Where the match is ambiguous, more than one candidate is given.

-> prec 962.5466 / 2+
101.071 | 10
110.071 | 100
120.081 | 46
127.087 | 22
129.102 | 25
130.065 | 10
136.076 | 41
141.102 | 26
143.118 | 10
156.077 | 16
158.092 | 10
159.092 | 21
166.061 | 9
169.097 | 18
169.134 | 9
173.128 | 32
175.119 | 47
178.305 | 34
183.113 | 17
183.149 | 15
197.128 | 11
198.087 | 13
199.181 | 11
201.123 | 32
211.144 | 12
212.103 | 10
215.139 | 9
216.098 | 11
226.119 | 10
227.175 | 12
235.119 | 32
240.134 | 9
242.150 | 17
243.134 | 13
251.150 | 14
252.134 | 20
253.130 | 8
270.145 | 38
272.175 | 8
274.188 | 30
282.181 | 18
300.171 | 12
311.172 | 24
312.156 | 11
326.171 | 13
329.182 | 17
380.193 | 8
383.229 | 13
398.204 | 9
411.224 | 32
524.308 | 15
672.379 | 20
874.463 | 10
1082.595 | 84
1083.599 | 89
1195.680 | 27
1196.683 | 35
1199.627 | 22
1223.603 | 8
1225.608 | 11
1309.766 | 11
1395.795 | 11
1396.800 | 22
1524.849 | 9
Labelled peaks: 101.071: Q immonium | 158.092: y1-NH3 | 173.128: a2 | 175.119: y1 | 183.113: b2-H2O | 201.123: b2 | 270.145: b3-H2O | 282.181: IPA internal | 311.172: SIQ-H2O internal | 329.182: SIQ internal | 383.229: b4-H2O | 411.224: PALE internal | 524.308: PALEI internal | 672.379: y6 | 1082.595: y10 | 1083.599: y10 isotope | 1195.680: y11 | 1196.683: y11 isotope | 1395.795: y13
Proposed peptides:
#1 ISSIQSIIPALEIANAQR - 90%
Modifications: none | Formula: C84H146N24O27 | Monoisotopic mass: 1923.0789 Da | Intensity explained: 42%

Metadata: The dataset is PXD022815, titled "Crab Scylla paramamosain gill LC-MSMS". Taxonomy: Scylla paramamosain. Label-free proteomics of mud crab gills to study responses to low (5 ppt) and high (33 ppt) salinity compared with 25 ppt control, after 6 hours and 10 days of exposure. Three individuals per group were sampled. Digestion of the proteins employed trypsin. The peptide ions were fragmented by HCD; the mass spectrometer was Orbitrap Fusion Lumos.